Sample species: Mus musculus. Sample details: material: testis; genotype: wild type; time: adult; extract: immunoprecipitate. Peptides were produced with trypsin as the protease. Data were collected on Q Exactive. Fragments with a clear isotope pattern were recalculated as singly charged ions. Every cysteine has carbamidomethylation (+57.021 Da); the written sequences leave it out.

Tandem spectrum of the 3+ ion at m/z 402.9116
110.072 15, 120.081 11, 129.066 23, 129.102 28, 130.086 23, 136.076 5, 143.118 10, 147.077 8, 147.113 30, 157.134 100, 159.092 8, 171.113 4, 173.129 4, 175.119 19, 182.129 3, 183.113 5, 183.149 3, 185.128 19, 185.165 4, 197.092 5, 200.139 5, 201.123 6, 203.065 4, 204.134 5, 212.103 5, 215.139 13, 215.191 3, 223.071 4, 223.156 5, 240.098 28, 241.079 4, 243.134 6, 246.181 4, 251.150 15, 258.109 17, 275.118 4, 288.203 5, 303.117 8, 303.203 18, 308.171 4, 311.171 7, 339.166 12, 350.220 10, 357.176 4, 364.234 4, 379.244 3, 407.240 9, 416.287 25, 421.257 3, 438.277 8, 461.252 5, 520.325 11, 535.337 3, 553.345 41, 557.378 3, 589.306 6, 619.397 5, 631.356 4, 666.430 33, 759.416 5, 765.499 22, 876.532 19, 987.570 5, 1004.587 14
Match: ALEQVIHLGVK
Posterior probability: 99%
Modifications: none
Precursor error: -0.2 ppm
Protein match: RNA helicase Mov10l1 (Mov10l1, Q99MV5)
Protein positions: 586-596
Organism: Mus musculus
Termini: one end was not made by the enzyme
Order not shown by the fragments: A1-L2, E3-Q4
Annotated peaks:
immonium H	110.072
y1-H2O	129.102
y1-NH3	130.086
LG-CO internal	143.118
y1	147.113
a2	157.134
LG internal	171.113
b2	185.128
LE-CO internal	215.139
IH-CO internal	223.156
EQ-H2O internal	240.098
LE internal	243.134
y2	246.181
IH internal	251.150
EQ internal	258.109
y3	303.203
HLG internal	308.171
EQV-H2O internal	339.166
VIH internal	350.220
EQV internal	357.176
IHL internal	364.234
HLGV internal	407.240
y4	416.287
IHLG internal	421.257
y5	553.345
y6	666.430
y7	765.499
y8-NH3	876.532
y9-H2O	1004.587